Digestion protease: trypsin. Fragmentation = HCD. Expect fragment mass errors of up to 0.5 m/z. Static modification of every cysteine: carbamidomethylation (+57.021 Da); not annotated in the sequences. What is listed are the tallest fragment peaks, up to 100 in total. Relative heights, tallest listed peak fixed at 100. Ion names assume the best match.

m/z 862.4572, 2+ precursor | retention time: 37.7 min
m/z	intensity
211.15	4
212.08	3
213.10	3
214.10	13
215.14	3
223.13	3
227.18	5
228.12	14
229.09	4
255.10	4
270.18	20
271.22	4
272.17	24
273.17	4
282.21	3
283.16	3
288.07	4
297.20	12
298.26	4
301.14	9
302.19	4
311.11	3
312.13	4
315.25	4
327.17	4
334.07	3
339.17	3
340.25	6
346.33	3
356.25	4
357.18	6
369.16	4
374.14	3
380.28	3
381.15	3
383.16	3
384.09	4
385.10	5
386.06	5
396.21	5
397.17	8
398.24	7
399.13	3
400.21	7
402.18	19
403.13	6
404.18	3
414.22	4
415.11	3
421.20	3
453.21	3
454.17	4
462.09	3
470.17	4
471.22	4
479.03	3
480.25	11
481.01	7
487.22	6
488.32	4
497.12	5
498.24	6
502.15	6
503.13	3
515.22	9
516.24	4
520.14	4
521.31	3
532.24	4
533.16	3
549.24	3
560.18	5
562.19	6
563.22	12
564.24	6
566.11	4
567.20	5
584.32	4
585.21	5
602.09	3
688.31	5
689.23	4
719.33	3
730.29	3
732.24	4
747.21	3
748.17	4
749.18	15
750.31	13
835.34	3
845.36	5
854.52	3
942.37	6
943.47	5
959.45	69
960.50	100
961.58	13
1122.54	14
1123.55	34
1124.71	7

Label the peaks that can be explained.
272.17 y2; 400.21 y3; 563.22 y4; 749.18 y6; 959.45 y8; 480.25 y8^2; 1122.54 y9; 288.07 b3; 402.18 b4; 515.22 b5; 255.10 y2-17; 383.16 y3-17; 270.18 b3-18; 384.09 b4-18; 385.10 b4-17; 498.24 b5-17; 584.32 b6-18; 585.21 b6-17; 374.14 a4; 487.22 a5; 403.13 b4 iso1; 516.24 b5 iso1

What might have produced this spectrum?
TSVNLSYPIGEYKPR
Match confidence: confident, 99%
Close rivals: -

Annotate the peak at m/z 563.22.
It is y4 at m/z 563.22: the last 4 residues (YKPR), charge 1+.